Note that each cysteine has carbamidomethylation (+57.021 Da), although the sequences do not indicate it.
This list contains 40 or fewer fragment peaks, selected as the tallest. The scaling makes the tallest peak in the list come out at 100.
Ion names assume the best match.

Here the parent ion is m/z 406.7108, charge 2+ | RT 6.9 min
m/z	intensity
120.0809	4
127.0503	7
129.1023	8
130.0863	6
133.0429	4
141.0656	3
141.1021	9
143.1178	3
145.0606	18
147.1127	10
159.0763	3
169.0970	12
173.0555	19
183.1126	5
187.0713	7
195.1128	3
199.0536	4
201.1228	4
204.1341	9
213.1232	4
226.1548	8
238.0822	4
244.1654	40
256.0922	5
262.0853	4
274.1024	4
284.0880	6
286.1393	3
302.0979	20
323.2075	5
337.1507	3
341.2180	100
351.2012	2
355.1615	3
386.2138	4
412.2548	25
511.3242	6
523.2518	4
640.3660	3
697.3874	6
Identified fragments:
341.2180 → y3
244.1654 → y2
412.2548 → y4
302.0979 → b3
173.0555 → b2
145.0606 → a2
169.0970 → internal AP
147.1127 → y1
141.1021 → internal AP-CO
129.1023 → y1-H2O
226.1548 → y2-H2O
187.0713 → internal GE
511.3242 → y5
130.0863 → y1-NH3
697.3874 → y7
284.0880 → b3-H2O
323.2075 → y3-H2O
274.1024 → a3
159.0763 → internal GE-CO
195.1128 → internal PP
640.3660 → y6
286.1393 → internal GEV
Hits:
1) N[Deamidated]GEVAPPK | 0.99
Modifications: deamidation on N1; Precursor error: -0.7 ppm; Intensity explained: 81%; Neutral mass: 811.407 Da; Order not shown by the fragments: none

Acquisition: Digest: trypsin. Fragmentation by HCD; spectra measured on Q Exactive HF.